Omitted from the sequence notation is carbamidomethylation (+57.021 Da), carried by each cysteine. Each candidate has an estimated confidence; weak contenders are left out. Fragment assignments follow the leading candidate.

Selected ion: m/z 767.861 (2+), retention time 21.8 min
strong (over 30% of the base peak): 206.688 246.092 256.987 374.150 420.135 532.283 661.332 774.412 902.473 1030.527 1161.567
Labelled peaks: 532.283 y(4), 661.332 y(5) +E, 774.412 y(6) +I, 902.473 y(7) +Q, 1030.527 y(8) +Q, 1161.567 y(9) +M, 246.092 b(2) +MN, 374.150 b(3) +Q
Putative peptide: MNQMQQIETQQR
Estimated probability: 0.99
Modified residues: none; Monoisotopic mass: 1533.7028 Da; Matched intensity: 81%; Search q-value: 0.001; Protein: Structural maintenance of chromosomes protein 3 (SMC3, Q9UQE7); Protein positions: 715-726; Species: Homo sapiens

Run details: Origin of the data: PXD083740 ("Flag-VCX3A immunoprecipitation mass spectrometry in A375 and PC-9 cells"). Sample species: Homo sapiens. Conditions of this sample: material: nuclear extract; genotype: doxycycline-inducible 3xFlag-VCX3A; extract: anti-Flag immunoprecipitate. For digestion, trypsin was used. The peptide ions were fragmented by HCD; the mass spectrometer was Q Exactive HF.